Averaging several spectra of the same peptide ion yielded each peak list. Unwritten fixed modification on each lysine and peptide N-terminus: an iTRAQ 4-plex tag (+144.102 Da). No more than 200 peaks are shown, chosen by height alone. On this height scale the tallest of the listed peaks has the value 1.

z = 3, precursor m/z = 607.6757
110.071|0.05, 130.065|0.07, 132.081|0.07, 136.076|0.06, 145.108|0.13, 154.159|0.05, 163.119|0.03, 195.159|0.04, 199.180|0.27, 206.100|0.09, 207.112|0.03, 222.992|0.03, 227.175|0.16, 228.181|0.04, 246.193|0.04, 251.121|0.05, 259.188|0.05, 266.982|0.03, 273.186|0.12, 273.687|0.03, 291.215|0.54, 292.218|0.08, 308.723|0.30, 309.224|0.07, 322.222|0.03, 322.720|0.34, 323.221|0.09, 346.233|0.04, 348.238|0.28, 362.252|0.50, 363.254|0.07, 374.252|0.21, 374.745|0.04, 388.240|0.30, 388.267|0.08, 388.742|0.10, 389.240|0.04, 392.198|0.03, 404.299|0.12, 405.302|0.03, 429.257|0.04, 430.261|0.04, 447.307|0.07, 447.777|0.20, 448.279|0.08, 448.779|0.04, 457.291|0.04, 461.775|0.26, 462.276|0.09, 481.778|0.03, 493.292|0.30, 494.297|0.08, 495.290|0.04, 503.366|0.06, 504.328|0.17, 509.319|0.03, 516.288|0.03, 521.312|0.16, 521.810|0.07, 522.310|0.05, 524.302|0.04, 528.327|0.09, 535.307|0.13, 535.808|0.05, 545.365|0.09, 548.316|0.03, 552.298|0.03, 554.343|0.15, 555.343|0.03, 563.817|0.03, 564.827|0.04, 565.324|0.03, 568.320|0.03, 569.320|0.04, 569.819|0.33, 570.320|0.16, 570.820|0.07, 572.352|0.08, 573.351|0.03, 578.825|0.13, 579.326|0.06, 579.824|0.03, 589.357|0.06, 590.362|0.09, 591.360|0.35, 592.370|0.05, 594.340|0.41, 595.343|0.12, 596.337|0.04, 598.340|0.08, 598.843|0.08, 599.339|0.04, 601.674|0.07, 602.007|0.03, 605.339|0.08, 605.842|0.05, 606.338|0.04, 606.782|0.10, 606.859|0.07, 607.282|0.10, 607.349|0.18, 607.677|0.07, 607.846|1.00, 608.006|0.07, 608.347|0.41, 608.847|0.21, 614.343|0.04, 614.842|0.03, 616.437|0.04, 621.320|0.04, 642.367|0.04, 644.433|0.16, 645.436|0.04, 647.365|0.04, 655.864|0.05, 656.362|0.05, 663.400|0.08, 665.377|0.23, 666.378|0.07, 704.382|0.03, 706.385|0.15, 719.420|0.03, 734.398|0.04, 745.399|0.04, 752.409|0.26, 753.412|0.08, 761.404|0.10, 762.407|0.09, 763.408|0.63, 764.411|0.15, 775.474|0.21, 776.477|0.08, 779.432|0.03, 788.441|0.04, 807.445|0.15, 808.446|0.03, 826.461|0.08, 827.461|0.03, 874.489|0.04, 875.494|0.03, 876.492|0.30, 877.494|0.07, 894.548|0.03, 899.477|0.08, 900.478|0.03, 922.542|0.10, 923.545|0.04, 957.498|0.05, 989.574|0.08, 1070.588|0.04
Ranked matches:
1) KQVMFFSATMAK | 99%
Monoisotopic mass: 1820.0054 Da
Explained intensity: 42%
Order not shown by the fragments: K1-Q2
Assignments:
- tag ion, 145.108
- b2++, 273.186
- b2++ isotope, 273.687
- y1, 291.215
- y1 isotope, 292.218
- b3++, 322.720
- b3++ isotope, 323.221
- y2, 362.252
- y2 isotope, 363.254
- b4++, 388.240
- b4++ isotope, 388.742
- b4++ 2nd isotope, 389.240
- b5++, 461.775
- b5++ isotope, 462.276
- y3, 493.292
- y3 isotope, 494.297
- b6++, 535.307
- b6++ isotope, 535.808
- b2, 545.365
- b7-H2O++, 569.819
- b7-H2O++ isotope, 570.320
- b7-H2O++ 2nd isotope, 570.820
- b7++, 578.825
- b7++ isotope, 579.326
- b7++ 2nd isotope, 579.824
- y4, 594.340
- y4 isotope, 595.343
- y4 2nd isotope, 596.337
- prec-H2O+++, 601.674
- prec-H2O+++ isotope, 602.007
- b8-H2O++, 605.339
- b8-H2O++ isotope, 605.842
- b8-H2O++ 2nd isotope, 606.338
- prec+++, 607.677
- prec+++ isotope, 608.006
- b8++, 614.343
- b8++ isotope, 614.842
- a3, 616.437
- b3, 644.433
- b3 isotope, 645.436
- y5-H2O, 647.365
- b9-H2O++, 655.864
- b9-H2O++ isotope, 656.362
- y5, 665.377
- y5 isotope, 666.378
- y6-H2O, 734.398
- y6, 752.409
- y6 isotope, 753.412
- b4, 775.474
- b4 isotope, 776.477
- a5, 894.548
- y7, 899.477
- y7 isotope, 900.478
- b5, 922.542
- b5 isotope, 923.545

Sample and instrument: This sample is of Plasmodium falciparum origin. Fragmentation | HCD.